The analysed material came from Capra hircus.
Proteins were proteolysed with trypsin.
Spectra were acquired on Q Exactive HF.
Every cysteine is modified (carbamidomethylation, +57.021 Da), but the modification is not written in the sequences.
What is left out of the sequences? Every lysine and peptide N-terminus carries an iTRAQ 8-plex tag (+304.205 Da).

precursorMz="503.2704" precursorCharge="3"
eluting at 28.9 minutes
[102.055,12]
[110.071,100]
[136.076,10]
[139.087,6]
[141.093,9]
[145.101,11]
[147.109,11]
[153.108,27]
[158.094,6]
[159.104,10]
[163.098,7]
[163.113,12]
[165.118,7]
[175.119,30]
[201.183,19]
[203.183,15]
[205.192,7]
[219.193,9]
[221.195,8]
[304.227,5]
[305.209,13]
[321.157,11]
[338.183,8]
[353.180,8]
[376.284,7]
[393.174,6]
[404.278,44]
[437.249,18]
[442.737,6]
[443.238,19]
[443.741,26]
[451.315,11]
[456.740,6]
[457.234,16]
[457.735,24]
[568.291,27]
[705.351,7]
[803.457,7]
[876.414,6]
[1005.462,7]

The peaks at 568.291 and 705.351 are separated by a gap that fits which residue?
Peak-to-peak difference 137.060; matches histidine (H), residue mass 137.059.

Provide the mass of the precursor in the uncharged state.
Mass (neutral) 1506.789 Da, computed as (m/z − 1.00728) × 3.

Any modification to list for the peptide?
Nope.

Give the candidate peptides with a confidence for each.
#1 VVEGNHMVYR: 99%

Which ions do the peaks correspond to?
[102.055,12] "E immonium"
[110.071,100] "H immonium"
[136.076,10] "Y immonium"
[139.087,6] "?"
[141.093,9] "?"
[145.101,11] "?"
[147.109,11] "?"
[153.108,27] "?"
[158.094,6] "y_1-NH3+"
[159.104,10] "?"
[163.098,7] "?"
[163.113,12] "?"
[165.118,7] "?"
[175.119,30] "y_1+"
[201.183,19] "?"
[203.183,15] "?"
[205.192,7] "?"
[219.193,9] "?"
[221.195,8] "?"
[304.227,5] "?"
[305.209,13] "?"
[321.157,11] "y_2-NH3+"
[338.183,8] "y_2+"
[353.180,8] "y_5++"
[376.284,7] "a_1+"
[393.174,6] "?"
[404.278,44] "b_1+"
[437.249,18] "y_3+"
[442.737,6] "?"
[443.238,19] "?"
[443.741,26] "?"
[451.315,11] "?"
[456.740,6] "?"
[457.234,16] "?"
[457.735,24] "?"
[568.291,27] "y_4+"
[705.351,7] "y_5+"
[803.457,7] "b_5+"
[876.414,6] "y_7+"
[1005.462,7] "y_8+"

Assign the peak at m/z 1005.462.
The peak at m/z 1005.462 comes from y_8+, that is, the last 8 residues (EGNHMVYR), charge 1+.